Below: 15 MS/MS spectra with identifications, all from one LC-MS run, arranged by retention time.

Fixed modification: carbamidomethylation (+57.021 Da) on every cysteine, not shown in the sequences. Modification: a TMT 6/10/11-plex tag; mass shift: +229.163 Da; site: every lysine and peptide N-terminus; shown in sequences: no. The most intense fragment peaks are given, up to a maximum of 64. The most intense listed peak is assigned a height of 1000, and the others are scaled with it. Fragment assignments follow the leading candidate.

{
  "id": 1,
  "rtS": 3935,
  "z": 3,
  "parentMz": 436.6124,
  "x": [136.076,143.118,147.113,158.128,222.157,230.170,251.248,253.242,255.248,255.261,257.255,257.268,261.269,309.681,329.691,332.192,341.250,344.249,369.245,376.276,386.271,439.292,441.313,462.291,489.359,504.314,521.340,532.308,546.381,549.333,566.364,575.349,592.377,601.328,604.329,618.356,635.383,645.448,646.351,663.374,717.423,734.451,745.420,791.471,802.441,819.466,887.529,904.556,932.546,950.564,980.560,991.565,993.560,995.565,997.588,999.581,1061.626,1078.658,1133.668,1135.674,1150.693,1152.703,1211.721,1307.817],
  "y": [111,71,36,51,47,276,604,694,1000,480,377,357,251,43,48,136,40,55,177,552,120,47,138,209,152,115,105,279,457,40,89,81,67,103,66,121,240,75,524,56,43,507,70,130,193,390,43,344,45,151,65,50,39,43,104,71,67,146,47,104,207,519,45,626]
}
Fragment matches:
ion	m/z
y1	376.276
y2	489.359
y3	546.381
y4	645.448
b1	386.271
b2	549.333
b3	663.374
b3²⁺	332.192
b5	819.466
b6	932.546
b2-NH3	532.308
b3-NH3	646.351
b4-NH3	745.420
b5-NH3	802.441
a2	521.340
a3	635.383
a5	791.471
a6	904.556
prec	1307.817
immonium Y	136.076
cleaved tag	230.170
Peptide call: RYNVGIK
Match probability: 99%
Could also be: nothing close
Modified residues: only the fixed ones; Molecular formula: C54[13C]8H104N14[15N]2O14; Error: +2.0 ppm; Bond coverage: 6 of 6; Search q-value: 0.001; Neutral mass: 1306.815 Da

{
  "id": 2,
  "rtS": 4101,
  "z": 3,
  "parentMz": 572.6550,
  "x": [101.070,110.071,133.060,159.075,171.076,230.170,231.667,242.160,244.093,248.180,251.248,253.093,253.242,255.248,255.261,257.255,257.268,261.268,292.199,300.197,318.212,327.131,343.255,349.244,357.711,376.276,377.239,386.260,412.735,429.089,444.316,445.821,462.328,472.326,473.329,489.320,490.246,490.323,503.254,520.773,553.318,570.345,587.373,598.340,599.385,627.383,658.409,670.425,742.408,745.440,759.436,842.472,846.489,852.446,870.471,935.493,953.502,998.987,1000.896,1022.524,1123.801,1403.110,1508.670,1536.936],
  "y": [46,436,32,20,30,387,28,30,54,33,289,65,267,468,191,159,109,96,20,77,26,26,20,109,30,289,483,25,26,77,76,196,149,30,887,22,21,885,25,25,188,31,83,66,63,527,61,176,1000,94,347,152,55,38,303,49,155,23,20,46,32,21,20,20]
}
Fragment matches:
ion	m/z
y1	376.276
y2	473.329
y3	587.373
y4	658.409
y5	745.440
y6	846.489
b1	377.239
b2	490.323
b3	627.383
b4	742.408
b5	870.471
y3-NH3	570.345
b6-H2O	953.502
b7-H2O²⁺	520.773
a1	349.244
a2	462.328
a3	599.385
a5	842.472
internal SA	159.075
internal DQ	244.093
internal HD	253.093
immonium Q	101.070
immonium H	110.071
cleaved tag	230.170
Peptide call: FIHDQTSANPK
Match probability: 99%
Could also be: nothing close
Modified residues: only the fixed ones; Molecular formula: C71[13C]8H124N18[15N]2O22; Error: +1.4 ppm; Bond coverage: 10 of 10; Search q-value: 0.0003; Neutral mass: 1714.943 Da

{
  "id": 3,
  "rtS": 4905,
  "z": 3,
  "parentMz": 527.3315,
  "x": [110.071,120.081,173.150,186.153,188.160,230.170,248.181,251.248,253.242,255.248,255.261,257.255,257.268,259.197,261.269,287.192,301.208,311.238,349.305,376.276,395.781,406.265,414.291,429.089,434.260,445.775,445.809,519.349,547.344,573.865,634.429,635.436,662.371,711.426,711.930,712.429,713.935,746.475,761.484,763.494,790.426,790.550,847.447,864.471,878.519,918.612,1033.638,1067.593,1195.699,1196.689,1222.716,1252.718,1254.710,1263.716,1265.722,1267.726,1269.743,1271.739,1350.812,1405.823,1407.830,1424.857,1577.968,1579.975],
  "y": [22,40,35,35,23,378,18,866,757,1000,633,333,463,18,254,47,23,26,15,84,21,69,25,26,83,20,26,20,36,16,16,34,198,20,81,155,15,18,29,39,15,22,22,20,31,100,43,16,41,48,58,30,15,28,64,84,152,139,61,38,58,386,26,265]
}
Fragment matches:
ion	m/z
y1	376.276
y3	790.550
y3²⁺	395.781
y4	918.612
y5	1033.638
y6²⁺	573.865
b1	287.192
b2	434.260
b3	547.344
b4	662.371
b5	790.426
b6	847.447
a1	259.197
a2	406.265
a3	519.349
prec	1579.975
immonium F	120.081
cleaved tag	230.170
Peptide call: GFLDQGKK
Match probability: 90%
Could also be: nothing close
Modified residues: only the fixed ones; Molecular formula: C64[13C]12H125N14[15N]3O18; Error: +1.6 ppm; Bond coverage: 7 of 7; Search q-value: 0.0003; Neutral mass: 1578.973 Da

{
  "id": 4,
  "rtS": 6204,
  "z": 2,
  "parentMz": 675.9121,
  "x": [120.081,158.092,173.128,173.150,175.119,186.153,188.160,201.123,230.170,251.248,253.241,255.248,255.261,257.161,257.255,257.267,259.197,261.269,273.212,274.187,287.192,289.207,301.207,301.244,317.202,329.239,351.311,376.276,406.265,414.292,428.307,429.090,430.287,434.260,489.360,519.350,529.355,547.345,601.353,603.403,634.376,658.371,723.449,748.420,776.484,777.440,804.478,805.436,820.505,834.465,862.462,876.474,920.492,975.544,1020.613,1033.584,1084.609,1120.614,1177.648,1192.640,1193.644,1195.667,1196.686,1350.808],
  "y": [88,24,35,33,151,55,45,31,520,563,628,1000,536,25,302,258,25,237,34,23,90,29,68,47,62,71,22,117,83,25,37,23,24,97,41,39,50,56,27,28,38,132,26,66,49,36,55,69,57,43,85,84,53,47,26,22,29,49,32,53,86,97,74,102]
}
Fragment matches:
ion	m/z
y1	376.276
y2	489.360
y3	603.403
y5	804.478
b1	287.192
b2	434.260
b3	547.345
b4	634.376
b5	748.420
b6	862.462
b7	975.544
a1	259.197
a2	406.265
a3	519.350
a6	834.465
prec	1350.808
immonium F	120.081
cleaved tag	230.170
Peptide call: GFLSNNIK
Match probability: 90%
Could also be: nothing close
Modified residues: only the fixed ones; Molecular formula: C56[13C]8H105N13[15N]2O16; Error: +1.8 ppm; Bond coverage: 7 of 7; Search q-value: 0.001; Neutral mass: 1349.810 Da
Probably mixed in: SIGNGFAVTVR [z=2] - y1 175.119, y2 274.187, b2 430.287, b4 601.353, b5 658.371, b6 805.436, b7 876.474, y9 920.492, y10 1033.584

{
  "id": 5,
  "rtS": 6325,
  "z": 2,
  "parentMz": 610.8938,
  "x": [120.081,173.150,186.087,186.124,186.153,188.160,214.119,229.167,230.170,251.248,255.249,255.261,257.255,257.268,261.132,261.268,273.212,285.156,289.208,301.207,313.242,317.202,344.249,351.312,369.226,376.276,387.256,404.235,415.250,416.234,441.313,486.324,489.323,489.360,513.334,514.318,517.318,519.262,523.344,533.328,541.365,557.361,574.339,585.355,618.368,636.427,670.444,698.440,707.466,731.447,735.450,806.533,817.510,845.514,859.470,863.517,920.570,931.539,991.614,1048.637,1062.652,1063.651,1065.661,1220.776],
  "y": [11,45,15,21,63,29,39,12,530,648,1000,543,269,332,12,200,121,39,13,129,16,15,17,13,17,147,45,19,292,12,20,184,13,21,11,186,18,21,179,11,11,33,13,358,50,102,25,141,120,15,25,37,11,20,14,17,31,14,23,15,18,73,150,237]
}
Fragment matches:
ion	m/z
y1	376.276
y2	523.344
y3	636.427
y4	707.466
y5	806.533
y6	920.570
b1	301.207
b2	415.250
b3	514.318
b4	585.355
b5	698.440
b6	845.514
a1	273.212
a2	387.256
a3	486.324
a4	557.361
a5	670.444
a6	817.510
prec	1220.776
internal NVA	285.156
immonium F	120.081
cleaved tag	230.170
Peptide call: ANVAIFK
Match probability: 99%
Could also be: nothing close
Modified residues: only the fixed ones; Molecular formula: C52[13C]8H99N11[15N]2O13; Error: +3.0 ppm; Bond coverage: 6 of 6; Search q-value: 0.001; Neutral mass: 1219.773 Da

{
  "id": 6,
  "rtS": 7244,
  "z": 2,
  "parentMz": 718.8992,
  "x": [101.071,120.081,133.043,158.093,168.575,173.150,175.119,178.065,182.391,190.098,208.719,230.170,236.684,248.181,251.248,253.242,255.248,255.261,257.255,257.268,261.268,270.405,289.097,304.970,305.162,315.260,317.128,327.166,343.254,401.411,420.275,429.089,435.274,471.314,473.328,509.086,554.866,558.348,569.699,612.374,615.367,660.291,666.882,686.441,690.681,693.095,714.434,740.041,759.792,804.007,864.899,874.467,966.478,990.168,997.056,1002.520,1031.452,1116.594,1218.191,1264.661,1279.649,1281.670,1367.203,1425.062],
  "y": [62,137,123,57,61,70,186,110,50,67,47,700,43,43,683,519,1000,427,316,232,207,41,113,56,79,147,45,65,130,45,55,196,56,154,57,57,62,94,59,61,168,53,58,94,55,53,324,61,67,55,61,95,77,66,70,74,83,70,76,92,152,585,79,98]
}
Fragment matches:
ion	m/z
y1	175.119
y3	435.274
y8	966.478
b1	343.254
b2	471.314
b3	558.348
b4	615.367
b5	714.434
b6	874.467
b7	1002.520
y1-NH3	158.093
y2-NH3	305.162
a1	315.260
a5	686.441
immonium Q	101.071
immonium F	120.081
immonium C(cam)	133.043
cleaved tag	230.170
Peptide call: LQSGVCQLFR
Match probability: 99%
Could also be: nothing close
Modified residues: only the fixed ones; Molecular formula: C60[13C]4H106N17[15N]O17S; Error: +2.1 ppm; Bond coverage: 8 of 9; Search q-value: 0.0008; Neutral mass: 1435.784 Da

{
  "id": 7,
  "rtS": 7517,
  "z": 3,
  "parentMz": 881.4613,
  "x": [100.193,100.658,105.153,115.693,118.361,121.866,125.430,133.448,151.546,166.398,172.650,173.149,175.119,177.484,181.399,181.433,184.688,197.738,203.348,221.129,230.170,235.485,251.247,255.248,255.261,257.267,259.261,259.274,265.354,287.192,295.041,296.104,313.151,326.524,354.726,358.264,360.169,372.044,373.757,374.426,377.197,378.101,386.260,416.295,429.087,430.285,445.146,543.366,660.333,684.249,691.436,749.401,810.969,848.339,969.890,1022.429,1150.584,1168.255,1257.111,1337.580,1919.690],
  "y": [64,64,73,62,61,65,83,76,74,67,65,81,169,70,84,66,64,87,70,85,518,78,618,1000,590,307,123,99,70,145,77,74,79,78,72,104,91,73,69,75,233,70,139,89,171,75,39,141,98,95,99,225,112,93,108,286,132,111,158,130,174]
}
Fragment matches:
ion	m/z
y1	175.119
y3	377.197
y9	1022.429
b1	287.192
b2	386.260
b5	749.401
b10	1150.584
b12²⁺	810.969
y3-NH3	360.169
a2	358.264
cleaved tag	230.170
Peptide call: GVTFDSGGISLKPSQSMDAMR
Match probability: 90%
Could also be: nothing close
Modified residues: only the fixed ones; Molecular formula: C107[13C]8H190N28[15N]2O36S2; Error: +0.4 ppm; Bond coverage: 7 of 20; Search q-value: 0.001; Neutral mass: 2641.362 Da

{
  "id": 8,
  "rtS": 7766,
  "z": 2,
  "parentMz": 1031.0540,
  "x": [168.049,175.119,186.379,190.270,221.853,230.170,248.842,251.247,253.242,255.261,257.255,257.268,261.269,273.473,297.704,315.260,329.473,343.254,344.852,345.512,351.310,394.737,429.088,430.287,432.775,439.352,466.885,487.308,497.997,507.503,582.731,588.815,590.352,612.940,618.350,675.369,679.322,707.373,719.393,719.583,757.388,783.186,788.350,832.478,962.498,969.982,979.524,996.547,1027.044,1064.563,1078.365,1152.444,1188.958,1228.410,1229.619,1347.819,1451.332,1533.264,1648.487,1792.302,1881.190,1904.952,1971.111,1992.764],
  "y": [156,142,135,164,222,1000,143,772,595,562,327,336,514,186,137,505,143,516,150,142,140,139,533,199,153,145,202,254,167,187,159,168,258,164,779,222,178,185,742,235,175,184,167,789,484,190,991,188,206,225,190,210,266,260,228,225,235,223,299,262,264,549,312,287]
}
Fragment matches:
ion	m/z
y1	175.119
y9	979.524
y11	1229.619
b1	343.254
b2	430.287
b3	487.308
b4	618.350
b5	719.393
b6	832.478
y9-NH3	962.498
b8-H2O	1064.563
a1	315.260
a4	590.352
cleaved tag	230.170
Peptide call: LSGMTLYSPPPTNLQGR
Match probability: 99%
Could also be: nothing close
Modified residues: only the fixed ones; Molecular formula: C88[13C]4H150N23[15N]O27S; Error: +0.3 ppm; Bond coverage: 8 of 16; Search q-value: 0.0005; Neutral mass: 2060.093 Da

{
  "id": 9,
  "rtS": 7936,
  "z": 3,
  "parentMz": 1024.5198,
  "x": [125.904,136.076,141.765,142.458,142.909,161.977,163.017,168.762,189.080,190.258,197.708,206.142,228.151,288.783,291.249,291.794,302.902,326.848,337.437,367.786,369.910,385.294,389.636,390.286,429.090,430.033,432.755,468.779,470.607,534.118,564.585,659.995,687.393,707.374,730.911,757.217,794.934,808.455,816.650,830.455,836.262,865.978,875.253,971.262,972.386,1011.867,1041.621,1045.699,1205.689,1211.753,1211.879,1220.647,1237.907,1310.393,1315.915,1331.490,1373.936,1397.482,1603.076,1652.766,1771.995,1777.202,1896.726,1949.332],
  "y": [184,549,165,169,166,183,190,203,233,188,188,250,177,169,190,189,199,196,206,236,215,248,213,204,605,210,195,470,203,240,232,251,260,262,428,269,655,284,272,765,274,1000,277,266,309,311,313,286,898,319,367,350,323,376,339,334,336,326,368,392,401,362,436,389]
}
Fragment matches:
ion	m/z
b4²⁺	468.779
b7	1205.689
b9²⁺	687.393
b10²⁺	730.911
b11²⁺	794.934
b12²⁺	830.455
b13²⁺	865.978
immonium Y	136.076
Peptide call: GEYKPATPASQAAM[Oxidation]QSLYTASYVY
Match probability: 90%
Could also be: nothing close
Modified residues: oxidation on M14; Molecular formula: C133[13C]8H213N29[15N]2O43S; Error: +0.4 ppm; Bond coverage: 7 of 23; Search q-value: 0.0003; Neutral mass: 3070.538 Da

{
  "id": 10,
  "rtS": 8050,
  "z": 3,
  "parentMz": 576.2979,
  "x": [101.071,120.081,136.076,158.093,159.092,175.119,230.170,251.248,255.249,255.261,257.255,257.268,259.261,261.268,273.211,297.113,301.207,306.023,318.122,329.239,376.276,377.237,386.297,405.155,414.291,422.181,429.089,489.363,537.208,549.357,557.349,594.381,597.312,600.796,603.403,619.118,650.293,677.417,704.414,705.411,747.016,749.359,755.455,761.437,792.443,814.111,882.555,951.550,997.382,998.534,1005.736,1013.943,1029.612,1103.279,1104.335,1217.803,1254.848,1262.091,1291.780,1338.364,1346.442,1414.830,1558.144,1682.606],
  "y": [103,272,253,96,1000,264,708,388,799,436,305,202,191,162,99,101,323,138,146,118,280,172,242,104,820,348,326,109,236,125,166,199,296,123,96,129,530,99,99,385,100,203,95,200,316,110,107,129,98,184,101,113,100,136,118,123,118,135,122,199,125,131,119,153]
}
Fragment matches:
ion	m/z
y1	175.119
y3	422.181
y4	537.208
y5	650.293
y6	749.359
b1	301.207
b2	414.291
b4	705.411
b5	792.443
y1-NH3	158.093
y2-NH3	318.122
y3-NH3	405.155
a1	273.211
a2	386.297
a3	549.357
a4	677.417
immonium Q	101.071
immonium Y	136.076
immonium W	159.092
cleaved tag	230.170
Peptide call: ALYQSWVLDSCR
Match probability: 99%
Could also be: nothing close
Modified residues: only the fixed ones; Molecular formula: C74[13C]4H120N19[15N]O22S; Error: +0.4 ppm; Bond coverage: 9 of 11; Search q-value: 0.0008; Neutral mass: 1725.872 Da

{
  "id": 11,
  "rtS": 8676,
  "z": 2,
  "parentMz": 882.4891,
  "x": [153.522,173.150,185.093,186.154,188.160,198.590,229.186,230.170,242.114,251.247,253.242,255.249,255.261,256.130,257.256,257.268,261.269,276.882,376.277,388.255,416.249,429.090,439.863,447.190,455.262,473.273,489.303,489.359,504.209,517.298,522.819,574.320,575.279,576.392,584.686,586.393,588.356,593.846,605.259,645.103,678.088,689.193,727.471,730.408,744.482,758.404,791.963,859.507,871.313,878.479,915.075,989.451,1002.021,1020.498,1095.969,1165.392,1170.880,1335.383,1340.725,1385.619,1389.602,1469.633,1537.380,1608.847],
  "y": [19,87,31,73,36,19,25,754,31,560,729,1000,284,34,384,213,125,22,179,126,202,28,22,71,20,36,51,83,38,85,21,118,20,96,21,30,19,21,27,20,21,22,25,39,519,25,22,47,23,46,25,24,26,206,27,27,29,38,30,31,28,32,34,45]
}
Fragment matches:
ion	m/z
y1	376.277
y2	489.359
y3	576.392
y5	744.482
y6	859.507
b1	416.249
b2	517.298
b3	574.320
b5	758.404
b7	1020.498
a1	388.255
a2	489.303
a5	730.408
internal GPS	242.114
internal TGP	256.130
internal PSFD	447.190
cleaved tag	230.170
Peptide call: WTGPSFDPASLK
Match probability: 99%
Could also be: nothing close
Modified residues: only the fixed ones; Molecular formula: C77[13C]8H128N16[15N]2O22; Error: -1.3 ppm; Bond coverage: 9 of 11; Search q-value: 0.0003; Neutral mass: 1762.964 Da

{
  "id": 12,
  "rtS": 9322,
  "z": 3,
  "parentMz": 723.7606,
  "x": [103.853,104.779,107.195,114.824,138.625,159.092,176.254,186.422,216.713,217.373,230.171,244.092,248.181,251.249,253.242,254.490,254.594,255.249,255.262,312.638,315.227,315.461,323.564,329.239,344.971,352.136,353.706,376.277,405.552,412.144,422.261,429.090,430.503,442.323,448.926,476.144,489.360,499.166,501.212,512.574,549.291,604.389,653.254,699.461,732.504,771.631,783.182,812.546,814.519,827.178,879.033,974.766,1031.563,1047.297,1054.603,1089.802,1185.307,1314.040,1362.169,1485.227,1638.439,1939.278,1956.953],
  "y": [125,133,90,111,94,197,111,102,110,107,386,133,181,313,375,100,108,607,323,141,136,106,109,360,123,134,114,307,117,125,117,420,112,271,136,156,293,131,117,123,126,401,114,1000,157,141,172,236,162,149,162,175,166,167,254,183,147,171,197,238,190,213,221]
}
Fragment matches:
ion	m/z
y1	376.277
y2	489.360
y3	604.389
b1	329.239
b2	442.323
b5	699.461
b6	812.546
immonium W	159.092
cleaved tag	230.171
Peptide call: VIVTGLPPTGSWQDLK
Match probability: 90%
Could also be: nothing close
Modified residues: only the fixed ones; Molecular formula: C95[13C]8H167N21[15N]2O27; Error: -0.5 ppm; Bond coverage: 7 of 15; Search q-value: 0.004; Neutral mass: 2168.260 Da

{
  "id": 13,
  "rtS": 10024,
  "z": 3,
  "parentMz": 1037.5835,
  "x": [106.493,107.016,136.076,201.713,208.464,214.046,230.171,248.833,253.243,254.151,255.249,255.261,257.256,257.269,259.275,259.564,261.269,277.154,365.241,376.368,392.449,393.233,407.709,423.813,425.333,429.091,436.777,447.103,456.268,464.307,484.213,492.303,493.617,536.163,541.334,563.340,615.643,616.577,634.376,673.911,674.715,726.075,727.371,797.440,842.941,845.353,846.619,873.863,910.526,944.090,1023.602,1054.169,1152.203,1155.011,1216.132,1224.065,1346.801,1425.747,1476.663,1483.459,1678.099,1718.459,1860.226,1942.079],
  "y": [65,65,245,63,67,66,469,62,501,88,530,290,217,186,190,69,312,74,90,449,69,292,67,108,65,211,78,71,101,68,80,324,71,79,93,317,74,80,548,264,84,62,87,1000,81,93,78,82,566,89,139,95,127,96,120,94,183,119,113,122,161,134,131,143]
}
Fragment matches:
ion	m/z
y3	846.619
y3²⁺	423.813
b1	393.233
b2	492.303
b3	563.340
b4	634.376
b5	797.440
b6	910.526
b7	1023.602
a1	365.241
a2	464.307
immonium Y	136.076
cleaved tag	230.171
Peptide call: YVAAYLLSALGGNENPEASDIKK
Match probability: 90%
Could also be: nothing close
Modified residues: only the fixed ones; Molecular formula: C132[13C]12H231N30[15N]3O42; Error: +0.6 ppm; Bond coverage: 8 of 22; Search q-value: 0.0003; Neutral mass: 3109.729 Da

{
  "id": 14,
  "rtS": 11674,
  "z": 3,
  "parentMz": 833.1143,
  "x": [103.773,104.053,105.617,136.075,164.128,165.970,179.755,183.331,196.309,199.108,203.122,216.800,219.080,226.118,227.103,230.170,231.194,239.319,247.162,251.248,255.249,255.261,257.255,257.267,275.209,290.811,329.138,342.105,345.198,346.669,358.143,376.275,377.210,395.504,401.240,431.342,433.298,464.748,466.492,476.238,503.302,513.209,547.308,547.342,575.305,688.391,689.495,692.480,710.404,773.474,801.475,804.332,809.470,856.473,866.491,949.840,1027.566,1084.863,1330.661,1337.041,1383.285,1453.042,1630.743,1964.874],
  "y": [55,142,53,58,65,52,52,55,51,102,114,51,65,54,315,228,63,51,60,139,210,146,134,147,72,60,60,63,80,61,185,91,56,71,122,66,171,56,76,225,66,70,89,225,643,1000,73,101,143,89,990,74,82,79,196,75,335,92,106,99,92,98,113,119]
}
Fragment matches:
ion	m/z
y1	376.275
y2	433.298
y3	547.342
y4	710.404
y5	809.470
y6	866.491
b1	345.198
b2	476.238
b3	575.305
b4	688.391
b5	801.475
b7	1027.566
a3	547.308
a5	773.474
internal PE-CO	199.108
internal SM	219.080
internal PE	227.103
internal PEM	358.143
immonium M	104.053
immonium Y	136.075
cleaved tag	230.170
Peptide call: DMVILPEMVGSMVGVYNGK
Match probability: 99%
Could also be: nothing close
Modified residues: only the fixed ones; Molecular formula: C105[13C]8H187N23[15N]2O31S3; Error: +0.6 ppm; Bond coverage: 12 of 18; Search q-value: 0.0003; Neutral mass: 2496.321 Da

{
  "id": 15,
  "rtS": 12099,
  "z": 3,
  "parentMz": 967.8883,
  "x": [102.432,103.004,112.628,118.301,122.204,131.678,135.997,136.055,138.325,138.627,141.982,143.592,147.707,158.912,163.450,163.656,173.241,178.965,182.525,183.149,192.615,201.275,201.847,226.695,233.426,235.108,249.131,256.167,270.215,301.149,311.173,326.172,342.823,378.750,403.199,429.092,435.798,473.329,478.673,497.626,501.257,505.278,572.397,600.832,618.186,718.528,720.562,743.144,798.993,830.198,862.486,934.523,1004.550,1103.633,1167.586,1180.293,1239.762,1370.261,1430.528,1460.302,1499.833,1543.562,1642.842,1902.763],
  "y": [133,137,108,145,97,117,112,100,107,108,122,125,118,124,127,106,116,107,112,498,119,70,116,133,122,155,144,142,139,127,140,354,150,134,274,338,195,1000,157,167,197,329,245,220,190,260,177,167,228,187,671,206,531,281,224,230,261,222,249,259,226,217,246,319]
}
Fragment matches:
ion	m/z
y2	473.329
y3	572.397
b6	862.486
b9	1103.633
b13	1499.833
internal PID	326.172
internal APAY	403.199
Peptide call: IVSFADAAVAPIDFPIAPAYAVPK
Match probability: 90%
Could also be: nothing close
Modified residues: only the fixed ones; Molecular formula: C134[13C]8H219N27[15N]2O35; Error: -0.9 ppm; Bond coverage: 5 of 23; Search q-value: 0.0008; Neutral mass: 2900.643 Da

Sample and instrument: The sample was sourced from Cyprinodon variegatus. Liver proteins extracted in urea/thiourea/CHAPS by sonication, acetone precipitated, trypsin digested, TMT10-plex labelled, pooled, high-pH reversed-phase fractionated into 8 fractions; nanoLC (EASY-nLC) ESI-MS/MS on LTQ Orbitrap Elite. Conditions of this sample: run type: fraction series; material: liver; sex: male; TMT mix: 5 ethinyl estradiol 100 ng/L pools and 5 solvent control (DMSO) pools; time: 7 days exposure. Digestion enzyme: trypsin. Instrument = LTQ Orbitrap Elite.